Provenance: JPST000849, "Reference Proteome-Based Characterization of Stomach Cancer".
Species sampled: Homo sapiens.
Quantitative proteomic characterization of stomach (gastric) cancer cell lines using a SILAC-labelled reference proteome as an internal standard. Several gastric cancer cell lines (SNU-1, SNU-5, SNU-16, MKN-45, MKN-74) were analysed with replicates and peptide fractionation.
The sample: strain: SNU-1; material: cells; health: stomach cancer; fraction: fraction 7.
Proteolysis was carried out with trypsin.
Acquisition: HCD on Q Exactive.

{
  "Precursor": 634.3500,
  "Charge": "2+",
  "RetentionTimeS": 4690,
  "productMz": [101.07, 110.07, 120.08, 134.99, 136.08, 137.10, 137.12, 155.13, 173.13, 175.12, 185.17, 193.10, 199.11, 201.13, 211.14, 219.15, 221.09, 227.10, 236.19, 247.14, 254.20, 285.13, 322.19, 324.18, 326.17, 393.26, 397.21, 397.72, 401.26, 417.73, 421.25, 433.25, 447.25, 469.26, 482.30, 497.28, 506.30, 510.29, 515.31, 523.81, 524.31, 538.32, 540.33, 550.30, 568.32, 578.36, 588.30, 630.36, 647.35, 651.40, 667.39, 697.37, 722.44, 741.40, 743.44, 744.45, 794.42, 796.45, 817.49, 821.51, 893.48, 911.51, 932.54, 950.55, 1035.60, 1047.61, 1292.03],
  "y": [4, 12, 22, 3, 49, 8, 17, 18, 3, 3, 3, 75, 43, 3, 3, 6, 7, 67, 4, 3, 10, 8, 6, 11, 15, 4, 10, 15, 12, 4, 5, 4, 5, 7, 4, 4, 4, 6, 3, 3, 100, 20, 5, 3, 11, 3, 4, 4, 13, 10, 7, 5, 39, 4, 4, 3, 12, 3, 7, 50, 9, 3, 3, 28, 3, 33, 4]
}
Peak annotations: y1 +K[Label:13C(6)15N(2)] = 155.13, y2 +V = 254.20, y3 +F = 401.26, y4 +H = 538.32, y5 +L = 651.40, y6 +A = 722.44, y7 +V = 821.51, y8 +E = 950.55, y9 +P = 1047.61, y9(2+) = 524.31, b2 +GY = 221.09, y1-H2O = 137.12, y2-H2O = 236.19, y8-H2O = 932.54, y9-H2O(2+) = 515.31, a2 = 193.10, PE-CO internal = 199.11, FV-CO internal = 219.15, PE internal = 227.10, FV internal = 247.14, HF internal = 285.13, ALH internal = 322.19, PEV internal = 326.17, PEVA internal = 397.21, VALH internal = 421.25, ALHF internal = 469.26, PEVAL internal = 510.29, PEVALH internal = 647.35, H immonium = 110.07, F immonium = 120.08, Y immonium = 136.08
Plausible peptides:
1) GYPEVALHFVK[Label:13C(6)15N(2)] (firm)
PTMs: a heavy SILAC label on K11 | Formula: C55[13C]6H90N12[15N]2O15 | Monoisotopic mass: 1266.6852 Da | Precursor error: +0.2 ppm | Explained intensity: 79% | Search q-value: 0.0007 | Protein match: Coatomer subunit alpha (COPA, P53621) | Observed mass: 1266.685 Da | Order not shown by the fragments: G1-Y2